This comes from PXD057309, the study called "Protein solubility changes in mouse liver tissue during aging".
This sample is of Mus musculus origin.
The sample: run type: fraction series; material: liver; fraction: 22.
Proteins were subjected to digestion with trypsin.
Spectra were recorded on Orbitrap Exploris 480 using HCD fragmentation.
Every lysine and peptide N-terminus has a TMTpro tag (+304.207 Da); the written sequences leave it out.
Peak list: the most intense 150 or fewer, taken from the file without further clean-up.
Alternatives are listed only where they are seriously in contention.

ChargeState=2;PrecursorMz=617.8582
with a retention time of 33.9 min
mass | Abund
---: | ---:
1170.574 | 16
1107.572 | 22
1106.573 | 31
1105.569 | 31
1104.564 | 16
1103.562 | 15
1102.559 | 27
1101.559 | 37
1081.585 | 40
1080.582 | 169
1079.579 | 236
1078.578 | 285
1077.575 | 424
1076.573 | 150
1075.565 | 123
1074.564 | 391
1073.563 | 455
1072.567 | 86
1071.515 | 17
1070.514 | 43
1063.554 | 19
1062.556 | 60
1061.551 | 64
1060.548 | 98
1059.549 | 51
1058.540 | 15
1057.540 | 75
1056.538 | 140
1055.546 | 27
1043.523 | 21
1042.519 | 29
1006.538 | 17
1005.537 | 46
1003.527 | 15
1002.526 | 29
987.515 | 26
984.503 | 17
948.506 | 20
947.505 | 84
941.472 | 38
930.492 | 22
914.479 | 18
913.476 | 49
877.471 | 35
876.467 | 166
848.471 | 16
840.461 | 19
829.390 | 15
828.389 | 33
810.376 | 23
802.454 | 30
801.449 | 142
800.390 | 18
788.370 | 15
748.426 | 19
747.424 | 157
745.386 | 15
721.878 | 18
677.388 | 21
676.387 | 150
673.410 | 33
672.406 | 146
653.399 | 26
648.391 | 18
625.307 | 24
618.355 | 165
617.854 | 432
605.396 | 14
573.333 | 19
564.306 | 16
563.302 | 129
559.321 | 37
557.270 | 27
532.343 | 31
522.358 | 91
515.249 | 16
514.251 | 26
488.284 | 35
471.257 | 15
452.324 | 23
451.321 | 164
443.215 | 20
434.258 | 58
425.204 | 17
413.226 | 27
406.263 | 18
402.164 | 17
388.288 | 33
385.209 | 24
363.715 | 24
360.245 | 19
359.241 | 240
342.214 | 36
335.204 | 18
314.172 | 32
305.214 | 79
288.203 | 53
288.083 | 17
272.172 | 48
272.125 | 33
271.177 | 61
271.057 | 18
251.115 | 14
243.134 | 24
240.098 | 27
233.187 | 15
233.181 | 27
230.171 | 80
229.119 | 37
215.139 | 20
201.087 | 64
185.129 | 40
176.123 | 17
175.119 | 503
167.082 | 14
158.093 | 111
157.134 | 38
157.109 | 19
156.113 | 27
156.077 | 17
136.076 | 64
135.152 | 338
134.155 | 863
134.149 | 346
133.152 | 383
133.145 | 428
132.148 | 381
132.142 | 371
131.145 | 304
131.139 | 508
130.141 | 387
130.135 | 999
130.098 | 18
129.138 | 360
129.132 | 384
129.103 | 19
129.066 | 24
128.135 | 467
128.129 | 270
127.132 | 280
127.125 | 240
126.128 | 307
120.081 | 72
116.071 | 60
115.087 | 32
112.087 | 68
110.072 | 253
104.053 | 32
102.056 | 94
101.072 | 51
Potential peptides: {"EELAEALR": "90%"}
Monoisotopic mass: 1233.6890 Da
Precursor mass error: +10.4 ppm
Protein's organism: Mus musculus
Neutral mass: 1233.702 Da
Fragment annotation: 102.056: imm E, 112.087: imm R-NH3, 126.128: reporter ion, 127.125: reporter ion, 127.132: reporter ion, 128.129: reporter ion, 128.135: reporter ion, 129.132: reporter ion, 129.138: reporter ion, 130.135: reporter ion, 130.141: reporter ion, 131.139: reporter ion, 131.145: reporter ion, 132.142: reporter ion, 132.148: reporter ion, 133.145: reporter ion, 133.152: reporter ion, 134.149: reporter ion, 134.155: reporter ion, 135.152: reporter ion, 157.109: y1-H2O, 158.093: y1-NH3, 175.119: y1, 176.123: y1 M+1, 271.177: y2-NH3, 272.125: int(AEA), 288.203: y2, 305.214: whole tag, 314.172: int(ELA), 342.214: y3-NH3, 359.241: y3, 360.245: y3 M+1, 385.209: int(LAEA), 406.263: a1, 434.258: b1, 443.215: int(ELAE), 471.257: y4-NH3, 488.284: y4, 559.321: y5, 563.302: b2, 564.306: b2 M+1, 617.854: parent++, 618.355: parent++ M+1, 648.391: a3, 672.406: y6, 673.410: y6 M+1, 676.387: b3, 677.388: b3 M+1, 747.424: b4, 748.426: b4 M+1, 801.449: y7, 802.454: y7 M+1, 848.471: a5, 876.467: b5, 877.471: b5 M+1, 947.505: b6, 948.506: b6 M+1